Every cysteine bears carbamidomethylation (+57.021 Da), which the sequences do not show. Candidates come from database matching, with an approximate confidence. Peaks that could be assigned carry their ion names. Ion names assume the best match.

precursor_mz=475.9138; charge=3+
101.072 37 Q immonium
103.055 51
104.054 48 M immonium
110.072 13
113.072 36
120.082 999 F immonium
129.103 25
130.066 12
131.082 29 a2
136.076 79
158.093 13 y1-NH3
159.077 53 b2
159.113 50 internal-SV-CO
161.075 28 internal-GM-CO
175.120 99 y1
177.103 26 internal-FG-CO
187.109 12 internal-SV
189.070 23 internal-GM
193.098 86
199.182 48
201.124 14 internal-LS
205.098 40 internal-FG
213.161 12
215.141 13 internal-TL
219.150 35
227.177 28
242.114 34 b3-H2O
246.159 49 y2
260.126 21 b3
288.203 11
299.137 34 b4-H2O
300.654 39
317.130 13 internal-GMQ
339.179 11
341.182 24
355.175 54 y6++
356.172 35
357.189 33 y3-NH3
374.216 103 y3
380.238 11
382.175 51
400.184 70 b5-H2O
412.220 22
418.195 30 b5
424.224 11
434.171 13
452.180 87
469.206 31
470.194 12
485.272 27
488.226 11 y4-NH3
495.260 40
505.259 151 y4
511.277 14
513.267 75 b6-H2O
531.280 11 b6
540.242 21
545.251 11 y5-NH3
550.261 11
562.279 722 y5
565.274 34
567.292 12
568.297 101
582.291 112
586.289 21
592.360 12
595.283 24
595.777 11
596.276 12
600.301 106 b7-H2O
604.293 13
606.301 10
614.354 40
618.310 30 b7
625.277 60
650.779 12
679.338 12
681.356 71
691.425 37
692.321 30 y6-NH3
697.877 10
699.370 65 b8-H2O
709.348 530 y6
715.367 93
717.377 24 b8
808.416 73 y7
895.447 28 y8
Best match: TGTGTLSVFGMQAR (99%)
Modifications: none | Elemental formula: C60H100N18O20S | Precursor mass error: +8.0 ppm | Backbone bonds with an ion: 11 of 13 | Protein: Thymidylate synthase (TYMS, P04818) | Position in protein: 51-64 | Taxon: Homo sapiens | Stretches of unproven order: T1-G2, G4-T5

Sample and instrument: The specimen is from Homo sapiens. Conditions of this sample: extract: whole proteome; method: triplex SILAC (light/medium/heavy), basic reversed-phase fractionation, Q Exactive; silac mix: light DMSO, medium lenalidomide 1 uM, heavy lenalidomide 10 uM; fraction: 15. The proteins underwent trypsin digestion. Frag. method: HCD.